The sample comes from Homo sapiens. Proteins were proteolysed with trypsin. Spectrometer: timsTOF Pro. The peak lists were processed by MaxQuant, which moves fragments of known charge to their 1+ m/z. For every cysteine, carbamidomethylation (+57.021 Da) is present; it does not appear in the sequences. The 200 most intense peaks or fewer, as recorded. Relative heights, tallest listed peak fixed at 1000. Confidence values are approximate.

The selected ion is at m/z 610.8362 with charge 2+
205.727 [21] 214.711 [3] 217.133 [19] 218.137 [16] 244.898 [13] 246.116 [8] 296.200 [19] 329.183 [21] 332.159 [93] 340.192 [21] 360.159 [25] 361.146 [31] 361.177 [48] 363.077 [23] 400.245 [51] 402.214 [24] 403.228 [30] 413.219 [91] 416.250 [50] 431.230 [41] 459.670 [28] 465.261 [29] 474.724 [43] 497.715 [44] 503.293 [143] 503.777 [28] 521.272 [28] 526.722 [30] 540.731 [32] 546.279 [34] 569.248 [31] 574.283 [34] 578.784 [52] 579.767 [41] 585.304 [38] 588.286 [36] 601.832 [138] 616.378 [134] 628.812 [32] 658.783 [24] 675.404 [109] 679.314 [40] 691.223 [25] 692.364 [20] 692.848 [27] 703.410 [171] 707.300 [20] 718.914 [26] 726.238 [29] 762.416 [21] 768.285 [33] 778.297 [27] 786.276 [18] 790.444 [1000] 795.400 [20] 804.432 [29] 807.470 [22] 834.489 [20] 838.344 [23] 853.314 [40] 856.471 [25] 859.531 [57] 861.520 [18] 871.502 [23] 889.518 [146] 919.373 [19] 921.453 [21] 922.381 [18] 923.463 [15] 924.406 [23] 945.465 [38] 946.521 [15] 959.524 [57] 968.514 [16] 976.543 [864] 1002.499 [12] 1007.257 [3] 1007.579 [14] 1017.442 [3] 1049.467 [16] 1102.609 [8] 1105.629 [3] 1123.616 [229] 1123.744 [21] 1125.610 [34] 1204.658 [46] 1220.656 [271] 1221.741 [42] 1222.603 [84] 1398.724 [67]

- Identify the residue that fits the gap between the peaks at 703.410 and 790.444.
  Here the gap is 87.034, a match for serine (S) with its residue mass of 87.032.

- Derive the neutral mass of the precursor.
  The neutral mass is 1219.658 Da, from (m/z − 1.00728) × 2.

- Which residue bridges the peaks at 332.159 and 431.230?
  The two peaks differ by 99.071; this matches valine (V), residue mass 99.068.

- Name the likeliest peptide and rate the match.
  - PFSVSSISQLR (prob. 99%)

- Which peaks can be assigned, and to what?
  217.133 a2; 329.183 ISQ internal; 332.159 b3; 413.219 b4-18; 431.230 b4; 503.293 y4; 601.832 precursor-18^2+; 616.378 y5; 703.410 y6; 790.444 y7; 871.502 y8-18; 889.518 y8; 959.524 y9-17; 976.543 y9; 1123.616 y10; 1220.656 precursor